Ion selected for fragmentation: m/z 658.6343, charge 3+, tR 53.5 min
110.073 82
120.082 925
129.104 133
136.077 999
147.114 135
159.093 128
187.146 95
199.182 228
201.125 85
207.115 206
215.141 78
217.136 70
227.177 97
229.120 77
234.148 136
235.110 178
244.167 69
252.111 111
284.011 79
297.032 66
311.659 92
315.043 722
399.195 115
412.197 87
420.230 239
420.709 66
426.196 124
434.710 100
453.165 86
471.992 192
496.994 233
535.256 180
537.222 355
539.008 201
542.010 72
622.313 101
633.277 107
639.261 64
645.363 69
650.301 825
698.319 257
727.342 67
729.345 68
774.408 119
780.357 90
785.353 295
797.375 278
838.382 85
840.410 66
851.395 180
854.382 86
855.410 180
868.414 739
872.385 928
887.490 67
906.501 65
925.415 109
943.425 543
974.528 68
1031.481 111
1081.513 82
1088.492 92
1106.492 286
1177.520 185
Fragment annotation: 147.11 (y1 +K), 234.15 (y2 +S), 420.23 (y3 +W), 535.26 (y4 +D), 698.32 (y5 +Y), 785.35 (y6 +S), 872.39 (y7 +S), 943.43 (y8 +A), 1106.49 (y9 +Y), 1177.52 (y10 +A), 252.11 (b2 +NH), 537.22 (b5 +NGN), 650.30 (b6 +I), 797.38 (b7 +F), 399.20 (b7++), 868.41 (b8 +A), 434.71 (b8++), 1031.48 (b9 +Y), 129.10 (y1-H2O), 854.38 (y7-H2O), 925.42 (y8-H2O), 1088.49 (y9-H2O), 633.28 (b6-NH3), 780.36 (b7-NH3), 851.40 (b8-NH3), 426.20 (b8-NH3++), 622.31 (a6), 207.12 (internal AY-CO), 235.11 (internal AY), 453.17 (internal SSYD), 110.07 (immonium H), 120.08 (immonium F), 136.08 (immonium Y), 159.09 (immonium W)
Peptide candidates:
1. NHNGNIFAYASSYDWSK [secure]
PTMs: none
Chemical formula: C89H120N24O28
Precursor error: +5.4 ppm
Explained intensity: 72%
Bonds covered: 13 of 16
Protein: mRNA export factor RAE1 (RAE1, P78406)
Organism: Homo sapiens
Neutral mass: 1972.881 Da
Order not shown by the fragments: N1-H2, N3-N5

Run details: Source organism: Homo sapiens. Fragmentation by HCD.